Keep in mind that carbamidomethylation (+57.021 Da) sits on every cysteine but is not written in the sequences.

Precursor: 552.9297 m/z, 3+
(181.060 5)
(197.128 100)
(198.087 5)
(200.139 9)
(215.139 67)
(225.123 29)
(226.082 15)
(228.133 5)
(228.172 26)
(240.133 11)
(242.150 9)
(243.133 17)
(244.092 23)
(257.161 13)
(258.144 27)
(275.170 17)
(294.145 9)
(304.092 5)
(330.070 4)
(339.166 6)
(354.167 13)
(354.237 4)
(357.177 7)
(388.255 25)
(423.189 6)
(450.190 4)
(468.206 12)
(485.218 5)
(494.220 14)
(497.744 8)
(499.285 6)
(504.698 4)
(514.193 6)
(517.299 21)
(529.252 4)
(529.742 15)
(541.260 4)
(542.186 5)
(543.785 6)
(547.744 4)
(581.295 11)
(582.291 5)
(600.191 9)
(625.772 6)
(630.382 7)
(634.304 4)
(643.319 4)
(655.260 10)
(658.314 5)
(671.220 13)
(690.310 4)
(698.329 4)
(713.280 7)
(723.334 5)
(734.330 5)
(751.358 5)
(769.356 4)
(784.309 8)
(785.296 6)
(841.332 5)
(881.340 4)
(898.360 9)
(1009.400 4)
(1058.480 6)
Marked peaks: y2 at 275.170, y3 at 388.255, y4 at 517.299, y5 at 630.382, y6 at 769.356, y8++ at 494.220, y9 at 1058.480, y9++ at 529.742, b2 at 243.133, y2-H2O at 257.161, y2-NH3 at 258.144, y4-H2O at 499.285, y6-H2O at 751.358, y7-NH3++ at 450.190, y8-H2O++ at 485.218, y9-CH4SO++ at 497.744, y11-H2O++ at 634.304, b2-H2O at 225.123, b3-H2O at 354.167, b4-H2O at 468.206, b5-H2O at 581.295, b9-H2O at 1009.400, a2 at 215.139, NL-CO internal at 200.139, EN-H2O internal at 226.082, NL internal at 228.133, LQ internal at 242.150, EN internal at 244.092, LEN-H2O internal at 339.166, LEN internal at 357.177
Best match: ELENLAAM(ox)DLELQK with an aluminium ion in place of three protons (+23.958 Da); the site is not settled (0.90)
Observed mass: 1655.767 Da

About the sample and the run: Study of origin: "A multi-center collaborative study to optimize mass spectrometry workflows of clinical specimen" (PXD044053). The sample comes from Homo sapiens. Peptides were produced with trypsin as the protease. Precursor fragmentation: HCD.